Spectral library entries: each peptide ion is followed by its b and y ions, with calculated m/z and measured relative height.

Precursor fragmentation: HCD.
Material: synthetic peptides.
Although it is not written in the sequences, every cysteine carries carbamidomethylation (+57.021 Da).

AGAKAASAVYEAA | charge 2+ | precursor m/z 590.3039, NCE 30
161.092	220	y2
290.135	40	y3
314.674	20	b8++
328.198	20	b4
364.208	110	b9++
399.235	40	b5
445.740	110	b10++
453.198	30	y4
470.272	80	b6
510.261	60	b11++
545.780	10	b12++
557.304	50	b7
628.341	270	b8
727.410	999	b9
890.473	240	b10
1019.516	100	b11

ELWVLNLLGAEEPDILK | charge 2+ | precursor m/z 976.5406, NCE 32
147.113	40	y1
243.134	220	b2
260.197	180	y2
373.281	180	y3
429.213	629	b3
488.308	30	y4
528.282	260	b4
585.361	999	y5
641.366	100	b5
714.403	210	y6
755.409	50	b6
843.446	200	y7
855.477	110	y15++
868.493	90	b7
914.483	160	y8
971.504	869	y9
1084.589	609	y10
1197.672	220	y11
1311.715	320	y12
1424.800	350	y13
1523.868	130	y14

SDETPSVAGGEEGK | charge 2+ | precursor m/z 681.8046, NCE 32
203.066	260	b2
204.134	50	y2
332.109	220	b3
333.177	30	y3
433.157	140	b4
462.219	10	y4
465.730	220	y10++
516.254	40	y11++
519.241	40	y5
576.262	190	y6
647.299	300	y7
746.368	80	y8
833.400	130	y9
930.453	999	y10
1031.500	100	y11
1160.543	30	y12